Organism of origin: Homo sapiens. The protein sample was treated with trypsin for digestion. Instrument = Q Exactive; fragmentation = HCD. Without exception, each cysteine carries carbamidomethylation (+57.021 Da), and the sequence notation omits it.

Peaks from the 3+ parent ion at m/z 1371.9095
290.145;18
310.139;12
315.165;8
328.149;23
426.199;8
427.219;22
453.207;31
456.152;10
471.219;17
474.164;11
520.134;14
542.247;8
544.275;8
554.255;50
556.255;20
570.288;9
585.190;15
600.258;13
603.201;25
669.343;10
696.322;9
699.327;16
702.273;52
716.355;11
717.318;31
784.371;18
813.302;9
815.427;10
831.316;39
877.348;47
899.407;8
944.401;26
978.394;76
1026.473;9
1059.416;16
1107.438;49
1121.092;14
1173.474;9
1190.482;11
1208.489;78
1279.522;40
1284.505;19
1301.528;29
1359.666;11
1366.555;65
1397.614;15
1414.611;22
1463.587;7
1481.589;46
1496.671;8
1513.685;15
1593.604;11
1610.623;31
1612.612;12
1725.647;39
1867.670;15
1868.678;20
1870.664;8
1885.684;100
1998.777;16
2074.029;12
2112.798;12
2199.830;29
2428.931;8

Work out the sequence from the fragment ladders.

The neutral mass of the precursor (m/z 1371.9095, 3+) is 4112.707 Da.

y series (read from the C-terminus; start 19.018, water plus a proton):
y2 290.145: +271.127 = a gap (could be D + R, in either order)
y3 453.207: +163.062 = Y
y4 554.255: +101.048 = T
y5 717.318: +163.063 = Y
y6 877.348: +160.030 = C(+57.02)
y7 978.394: +101.046 = T
y8 1107.438: +129.044 = E
y9 1208.489: +101.051 = T
y10 1279.522: +71.033 = A
y11 1366.555: +87.033 = S
y12 1481.589: +115.034 = D
y13 1610.623: +129.034 = E
y14 1725.647: +115.024 = D
y15 1885.684: +160.037 = C(+57.02)
y16 1998.777: +113.093 = L/I
Remaining mass between the last y ion and MH+: 2114.94 = a gap of unknown composition

Reading from the N-terminal end, the b series starts at a proton (1.007):
b? 474.164: +473.157 = a gap of unknown composition
b? 603.201: +129.037 = E
b? 702.273: +99.072 = V
b? 831.316: +129.043 = E
b? 944.401: +113.085 = L/I
b? 1173.474: +229.073 = a gap (could be D + N, in either order)
b? 1301.528: +128.054 = Q
b? 1414.611: +113.083 = L/I
b? 1513.685: +99.074 = V

Across the two ladders, b 1513.685 to the complement of y 1998.777: 602.26 = a gap of unknown composition

These singly charged ions give only part of the sequence: {473.157}EVEL{229.073}QLV{602.26}LCDEDSATETCYTY{271.127}. L is written for L/I.

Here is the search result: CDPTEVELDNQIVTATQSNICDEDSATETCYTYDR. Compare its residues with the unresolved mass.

473.157 Da is C[+57.0215]DPT, whose residues add up to 473.158.
229.073 Da is DN, whose residues add up to 229.070.
602.26 Da is TATQSN, whose residues add up to 602.266.
271.127 Da is DR, whose residues add up to 271.128.
The peptide's calculated mass is 4112.705 Da.

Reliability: 0.99
Assigned peaks: 290.145 -> y2, 453.207 -> y3, 554.255 -> y4, 717.318 -> y5, 877.348 -> y6, 978.394 -> y7, 1107.438 -> y8, 1208.489 -> y9, 1279.522 -> y10, 1366.555 -> y11, 1481.589 -> y12, 1610.623 -> y13, 1725.647 -> y14, 1885.684 -> y15, 1998.777 -> y16, 2112.798 -> y17, 2199.830 -> y18, 2428.931 -> y20, 474.164 -> b4, 603.201 -> b5, 702.273 -> b6, 831.316 -> b7, 944.401 -> b8, 1173.474 -> b10, 1301.528 -> b11, 1414.611 -> b12, 1513.685 -> b13, 1190.482 -> y9-H2O, 1593.604 -> y13-NH3, 1867.670 -> y15-H2O, 456.152 -> b4-H2O, 585.190 -> b5-H2O, 813.302 -> b7-H2O, 1284.505 -> b11-NH3, 310.139 -> int PTE-H2O, 315.165 -> int SNI, 328.149 -> int PTE, 427.219 -> int PTEV, 471.219 -> int LDNQ, 520.134 -> int CDED, 669.343 -> int PTEVEL, 1868.678 -> y15-H2O M+1